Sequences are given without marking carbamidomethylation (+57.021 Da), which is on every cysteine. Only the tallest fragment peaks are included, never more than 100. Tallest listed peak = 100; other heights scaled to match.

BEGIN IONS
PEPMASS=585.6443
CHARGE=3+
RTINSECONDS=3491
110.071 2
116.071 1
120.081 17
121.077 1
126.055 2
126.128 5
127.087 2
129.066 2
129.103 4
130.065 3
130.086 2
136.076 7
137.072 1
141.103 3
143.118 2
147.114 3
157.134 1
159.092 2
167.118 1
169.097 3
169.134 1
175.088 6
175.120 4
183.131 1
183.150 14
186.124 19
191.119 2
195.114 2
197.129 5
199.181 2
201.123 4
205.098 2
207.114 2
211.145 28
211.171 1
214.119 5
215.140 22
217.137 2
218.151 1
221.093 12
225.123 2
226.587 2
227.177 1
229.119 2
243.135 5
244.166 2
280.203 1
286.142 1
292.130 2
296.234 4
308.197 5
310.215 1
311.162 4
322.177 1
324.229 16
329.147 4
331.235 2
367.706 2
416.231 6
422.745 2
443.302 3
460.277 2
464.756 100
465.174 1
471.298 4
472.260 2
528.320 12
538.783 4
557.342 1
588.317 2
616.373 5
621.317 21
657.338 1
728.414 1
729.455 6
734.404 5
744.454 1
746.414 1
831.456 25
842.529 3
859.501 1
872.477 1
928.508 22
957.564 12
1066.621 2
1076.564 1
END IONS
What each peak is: nothing assigned
ID: unidentified
Measured neutral mass: 1753.911 Da

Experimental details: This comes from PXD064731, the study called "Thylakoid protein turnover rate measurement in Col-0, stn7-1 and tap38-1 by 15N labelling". Species of origin: Arabidopsis thaliana. Experimental condition: strain: Col-0; genotype: wild type; treatment: 15N metabolic labelling. Enzyme: trypsin. Peptides were fragmented with HCD and the spectra were recorded on Orbitrap Exploris 240.